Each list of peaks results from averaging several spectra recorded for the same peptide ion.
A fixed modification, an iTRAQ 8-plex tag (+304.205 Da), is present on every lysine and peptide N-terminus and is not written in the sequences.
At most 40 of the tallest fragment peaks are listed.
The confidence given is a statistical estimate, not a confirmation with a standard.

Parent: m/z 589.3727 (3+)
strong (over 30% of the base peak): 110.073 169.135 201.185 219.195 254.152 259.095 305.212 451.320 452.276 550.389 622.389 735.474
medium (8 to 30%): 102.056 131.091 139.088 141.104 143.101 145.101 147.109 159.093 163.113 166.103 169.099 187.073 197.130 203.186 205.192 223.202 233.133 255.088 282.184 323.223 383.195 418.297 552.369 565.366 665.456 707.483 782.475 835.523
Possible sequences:
* FIGLPVGEVVK: 0.99
Theoretical neutral mass: 1765.0963 Da | Backbone bonds with an ion: 6 of 10 | Protein's organism: Escherichia coli | Order not shown by the fragments: F1-I2, P5-V6, G7-V9
Assignments: {"451.320": "y1", "550.389": "y2", "835.523": "y5", "565.366": "b2", "622.389": "b3", "735.474": "b4", "707.483": "a4", "254.152": "int. PVG", "383.195": "int. PVGE", "102.056": "imm(E)", "305.212": "intact tag"}

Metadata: Biological source: Escherichia coli. The spectra were recorded with HCD fragmentation.